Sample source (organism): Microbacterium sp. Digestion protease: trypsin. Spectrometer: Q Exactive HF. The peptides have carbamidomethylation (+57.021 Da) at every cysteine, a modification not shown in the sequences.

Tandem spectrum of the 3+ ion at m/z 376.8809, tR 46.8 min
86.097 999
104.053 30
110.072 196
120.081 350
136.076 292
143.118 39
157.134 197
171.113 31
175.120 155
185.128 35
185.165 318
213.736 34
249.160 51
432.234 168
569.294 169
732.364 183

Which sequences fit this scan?
1. LVALYHWAR - highly likely, 95%

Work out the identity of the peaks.
L/I immonium: 86.097
a2+: 185.165
Y immonium: 136.076
AL-CO internal: 157.134
H immonium: 110.072
y5+: 732.364
y4+: 569.294
y3+: 432.234
y1+: 175.120
VA-CO internal: 143.118
AL internal: 185.128
VA internal: 171.113

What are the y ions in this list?
y1, y3, y4 and y5.

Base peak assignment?
m/z 86.097: L/I immonium, the immonium ion of leucine or isoleucine.

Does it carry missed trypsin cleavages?
There are none.

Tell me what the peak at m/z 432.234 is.
The annotation at m/z 432.234 is y3+, which stands for the last 3 residues (WAR), charge 1+.